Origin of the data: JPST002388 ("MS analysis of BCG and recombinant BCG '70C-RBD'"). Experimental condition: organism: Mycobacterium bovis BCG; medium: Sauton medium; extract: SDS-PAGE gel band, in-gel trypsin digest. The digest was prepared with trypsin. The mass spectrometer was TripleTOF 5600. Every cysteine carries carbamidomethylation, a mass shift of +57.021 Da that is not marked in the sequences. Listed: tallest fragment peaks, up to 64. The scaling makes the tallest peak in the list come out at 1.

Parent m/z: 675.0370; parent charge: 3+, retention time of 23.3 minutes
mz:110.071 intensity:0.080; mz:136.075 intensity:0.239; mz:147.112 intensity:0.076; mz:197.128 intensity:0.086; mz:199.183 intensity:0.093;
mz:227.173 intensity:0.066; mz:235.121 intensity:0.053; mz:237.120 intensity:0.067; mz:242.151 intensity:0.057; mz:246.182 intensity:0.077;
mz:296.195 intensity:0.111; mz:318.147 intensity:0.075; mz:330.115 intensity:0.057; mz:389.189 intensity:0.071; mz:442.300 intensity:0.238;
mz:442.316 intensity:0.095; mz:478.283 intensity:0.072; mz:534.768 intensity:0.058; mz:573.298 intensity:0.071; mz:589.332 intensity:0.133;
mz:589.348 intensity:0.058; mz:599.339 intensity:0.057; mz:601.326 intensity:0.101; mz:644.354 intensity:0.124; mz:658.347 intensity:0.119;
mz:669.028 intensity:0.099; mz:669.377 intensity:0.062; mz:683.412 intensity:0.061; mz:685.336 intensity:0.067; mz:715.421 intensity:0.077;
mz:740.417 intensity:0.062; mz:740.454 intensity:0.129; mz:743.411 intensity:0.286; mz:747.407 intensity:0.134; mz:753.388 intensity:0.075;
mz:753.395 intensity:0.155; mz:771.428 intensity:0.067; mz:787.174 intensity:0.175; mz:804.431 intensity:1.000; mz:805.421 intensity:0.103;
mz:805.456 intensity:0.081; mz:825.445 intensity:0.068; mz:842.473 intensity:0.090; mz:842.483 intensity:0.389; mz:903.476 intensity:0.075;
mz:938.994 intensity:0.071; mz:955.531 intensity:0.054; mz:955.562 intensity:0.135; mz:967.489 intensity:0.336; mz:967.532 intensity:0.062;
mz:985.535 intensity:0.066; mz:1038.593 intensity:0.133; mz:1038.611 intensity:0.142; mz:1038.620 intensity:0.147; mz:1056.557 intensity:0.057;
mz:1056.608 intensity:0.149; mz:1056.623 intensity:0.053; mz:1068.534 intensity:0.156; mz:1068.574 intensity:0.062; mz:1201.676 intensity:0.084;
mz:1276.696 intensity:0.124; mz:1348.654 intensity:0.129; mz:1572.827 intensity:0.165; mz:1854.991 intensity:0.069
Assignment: ALLQM[Oxidation]AVVLTYGASM[Oxidation]PVVK (confidence 99%)
Formula: C91H155N21O26S2
Monoisotopic mass: 2022.0894 Da
Mass error: -0.1 ppm
Share of listed intensity explained: 65%
Backbone bonds with an ion: 12 of 18
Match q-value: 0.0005
Neutral mass: 2022.089 Da
Order not fixed by the main ion series: A1-M5, A13-S14, P16-V17
Fragment matches: 136.075 (imm(Y)); 147.112 (y1+); 197.128 (int. PV); 199.183 (int. LL-CO); 227.173 (int. LL); 242.151 (int. LQ); 246.182 (y2+); 296.195 (int. PVV); 318.147 (int. M[Oxidation]AV); 389.189 (int. LQM[Oxidation]); 442.300 (y4+); 534.768 (y10++); 573.298 (b5+); 589.332 (y5+); 644.354 (b6+); 658.347 (y6-H2O+); 669.028 (precursor-H2O+++); 683.412 (y7-CH4SO+); 715.421 (a7+); 743.411 (b7+); 747.407 (y7+); 804.431 (y8+); 805.421 (y8+ isotope); 825.445 (b8-NH3+); 842.483 (b8+); 955.562 (b9+); 967.489 (y9+); 967.532 (y18-H2O++); 1038.593 (b10-H2O+); 1056.608 (b10+); 1068.534 (y10+); 1201.676 (b11-H2O+); 1276.696 (b12+)